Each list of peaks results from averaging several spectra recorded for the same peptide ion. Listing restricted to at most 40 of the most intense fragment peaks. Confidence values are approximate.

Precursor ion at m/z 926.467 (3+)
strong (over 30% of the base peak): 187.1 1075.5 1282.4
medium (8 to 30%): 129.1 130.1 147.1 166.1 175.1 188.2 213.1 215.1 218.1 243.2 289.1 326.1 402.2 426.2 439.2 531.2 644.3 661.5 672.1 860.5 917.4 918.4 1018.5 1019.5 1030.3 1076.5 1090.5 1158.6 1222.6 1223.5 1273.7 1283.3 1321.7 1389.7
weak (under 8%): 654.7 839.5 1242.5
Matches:
1. TISDNSTGNKPDLIVM[+15.9949]GTGSELEIAAK (toss-up, 55%)
2. TISDNSTGNKPDIIVM[+15.9949]GTGSELEIAAK (toss-up, 40%)
Fragment annotation (top candidate): 187.1 is a(2); 1075.5 is y(11); 1282.4 is y(25)++; 215.1 is b(2); 917.4 is y(9); 1222.6 is y(12); 1076.5 is y(11) isotope; 289.1 is y(3); 129.1 is y(1)-H2O; 1321.7 is y(13); 531.2 is y(5) or b(5); 1018.5 is y(10); 402.2 is y(4); 1223.5 is y(12) isotope; 644.3 is y(6); 218.1 is y(2); 860.5 is y(8); 918.4 is y(9) isotope; 1030.3 is y(20)++; 147.1 is y(1); 672.1 is b(13)++; 1019.5 is y(10) isotope; 661.5 is y(13)++

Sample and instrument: The material is from Zea mays. The data were collected using HCD fragmentation. Fragments were measured at unit resolution, so match them within 0.5 m/z.